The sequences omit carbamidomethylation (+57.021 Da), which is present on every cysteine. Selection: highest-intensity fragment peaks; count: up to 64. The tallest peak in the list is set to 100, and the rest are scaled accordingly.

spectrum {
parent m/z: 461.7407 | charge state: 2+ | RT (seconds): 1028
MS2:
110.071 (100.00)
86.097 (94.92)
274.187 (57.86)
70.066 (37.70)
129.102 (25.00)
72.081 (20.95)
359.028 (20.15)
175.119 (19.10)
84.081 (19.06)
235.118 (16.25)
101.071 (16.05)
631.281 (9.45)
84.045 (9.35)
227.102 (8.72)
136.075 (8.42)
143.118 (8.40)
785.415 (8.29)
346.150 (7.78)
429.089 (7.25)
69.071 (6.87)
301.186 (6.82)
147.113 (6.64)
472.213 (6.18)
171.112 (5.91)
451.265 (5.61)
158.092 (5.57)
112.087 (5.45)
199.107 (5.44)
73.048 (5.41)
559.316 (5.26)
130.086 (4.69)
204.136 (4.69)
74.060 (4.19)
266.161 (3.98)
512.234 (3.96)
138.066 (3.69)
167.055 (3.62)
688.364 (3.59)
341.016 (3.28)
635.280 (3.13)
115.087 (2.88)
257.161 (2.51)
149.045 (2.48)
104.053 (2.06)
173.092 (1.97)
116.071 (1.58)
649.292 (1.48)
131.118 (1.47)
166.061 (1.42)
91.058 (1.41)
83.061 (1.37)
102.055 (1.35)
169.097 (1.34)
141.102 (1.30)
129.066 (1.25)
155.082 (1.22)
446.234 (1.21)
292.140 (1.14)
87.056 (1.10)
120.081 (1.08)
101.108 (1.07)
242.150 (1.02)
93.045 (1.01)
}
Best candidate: HPEIGDVR
Conf.: almost certain
Error: +0.0 ppm | Intensity explained: 70% | Source protein: 4-aminobutyrate aminotransferase GabT (gabT, P22256) | Position in protein: 342-349 | Protein's organism: Escherichia coli | Observed mass: 921.467 Da | Order not shown by the fragments: G5-D6
Annotation: 110.07 is immonium H; 86.10 is immonium L/I; 274.19 is y2; 70.07 is immonium P; 72.08 is immonium V; 175.12 is y1; 235.12 is b2; 631.28 is b6-H2O; 84.05 is immonium E-H2O; 227.10 is int PE; 143.12 is int IG-CO; 785.42 is y7; 346.15 is b3-H2O; 171.11 is int IG; 158.09 is y1-NH3; 112.09 is immonium R-NH3; 199.11 is int PE-CO; 559.32 is y5; 512.23 is int PEIGD; 688.36 is y6; 257.16 is y2-NH3; 649.29 is b6; 102.06 is immonium E; 446.23 is y4

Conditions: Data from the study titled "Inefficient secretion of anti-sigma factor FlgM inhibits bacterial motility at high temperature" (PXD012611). In terms of species, the sample is from Escherichia coli. Sample details: run type: fraction series; material: cells; pool: peptides of all growth temperatures (37°C and 42°C); extract: high pH reversed-phase peptide fraction. Enzymatic digestion was performed using trypsin. Source instrument: Q Exactive.